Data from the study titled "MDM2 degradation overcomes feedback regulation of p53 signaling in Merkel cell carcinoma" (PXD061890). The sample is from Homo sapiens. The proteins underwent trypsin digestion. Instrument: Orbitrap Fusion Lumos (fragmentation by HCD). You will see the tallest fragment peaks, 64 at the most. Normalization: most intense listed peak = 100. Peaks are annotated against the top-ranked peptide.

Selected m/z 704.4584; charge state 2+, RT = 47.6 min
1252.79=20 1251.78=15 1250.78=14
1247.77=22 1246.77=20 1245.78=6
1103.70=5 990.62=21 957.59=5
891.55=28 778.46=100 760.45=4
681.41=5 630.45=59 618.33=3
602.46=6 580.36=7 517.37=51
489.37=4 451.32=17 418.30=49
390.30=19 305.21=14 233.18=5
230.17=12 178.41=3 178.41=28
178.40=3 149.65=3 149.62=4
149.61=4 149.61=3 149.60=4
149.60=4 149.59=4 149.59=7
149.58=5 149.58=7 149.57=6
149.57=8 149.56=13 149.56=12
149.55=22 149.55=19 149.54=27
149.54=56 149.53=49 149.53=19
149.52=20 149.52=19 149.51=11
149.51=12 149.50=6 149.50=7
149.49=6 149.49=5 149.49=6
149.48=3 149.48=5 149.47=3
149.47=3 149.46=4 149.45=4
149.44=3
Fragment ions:
305.21  whole tag
390.30  a_1
418.30  b_1
451.32  y_1
489.37  a_2
517.37  b_2
580.36  y_2
602.46  a_3
630.45  b_3
681.41  y_3
760.45  y_4-H2O
778.46  y_4
891.55  y_5
957.59  b_6
990.62  y_6
Candidate: (+304.21)-IVLPTEK(+304.21)
Chance of being right: 99%
Chemical formula: C53[13C]14H116N10[15N]4O17; Monoisotopic mass: 1406.8994 Da; Explained intensity: 41%; Bond coverage: 6 of 6; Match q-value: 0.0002; Protein match: Deoxynucleotidyltransferase terminal-interacting protein 2 (DNTTIP2, Q5QJE6); Protein positions: 153-159; Protein's organism: Homo sapiens; Neutral mass: 1406.902 Da; Residues the ladder does not order: none